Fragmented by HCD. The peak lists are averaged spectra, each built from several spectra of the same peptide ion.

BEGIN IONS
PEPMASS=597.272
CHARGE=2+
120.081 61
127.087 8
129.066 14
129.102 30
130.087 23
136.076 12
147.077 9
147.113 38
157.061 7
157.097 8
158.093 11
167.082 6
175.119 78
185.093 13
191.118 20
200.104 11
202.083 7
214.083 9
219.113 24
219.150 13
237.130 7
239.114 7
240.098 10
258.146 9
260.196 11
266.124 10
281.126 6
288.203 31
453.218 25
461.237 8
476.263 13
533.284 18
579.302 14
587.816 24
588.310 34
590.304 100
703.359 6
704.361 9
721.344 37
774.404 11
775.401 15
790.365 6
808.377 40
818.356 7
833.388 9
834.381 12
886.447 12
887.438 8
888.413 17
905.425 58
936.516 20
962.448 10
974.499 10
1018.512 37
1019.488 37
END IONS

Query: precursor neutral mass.
The neutral mass is 1192.529 Da, from (m/z − 1.00728) × 2.

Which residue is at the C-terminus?
Arginine (R).

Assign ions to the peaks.
| m/z | ion |
|---|---|
| 175.119 | y1 +R |
| 476.263 | y4 +PGF |
| 533.284 | y5 +G |
| 590.304 | y6 +G |
| 721.344 | y7 +M |
| 808.377 | y8 +S |
| 905.425 | y9 +P |
| 453.218 | y9(2+) |
| 962.448 | y10 +G |
| 158.093 | y1-17 |
| 790.365 | y8-18 |
| 157.061 | b2-18 |
| 214.083 | b3-18 |
| 147.077 | a2 |
| 157.097 | internal PS-28 |
| 167.082 | internal PS-18 |
| 185.093 | internal PS |
| 202.083 | internal SGG |
| 120.081 | imm. F |

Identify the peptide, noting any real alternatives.
SSGGPSMGGPGFR
Probability: 99%

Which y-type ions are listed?
y1, y4, y5, y6, y7, y8, y9 and y10.

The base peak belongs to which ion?
The signal at m/z 590.304 corresponds to y6, namely the last 6 residues (GGPGFR), charge 1+.

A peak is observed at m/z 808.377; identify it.
At m/z 808.377 the ion is y8, which denotes the last 8 residues (SMGGPGFR), charge 1+.

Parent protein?
Uncharacterized protein YpfJ (ypfJ, P64429), residues 18 to 30.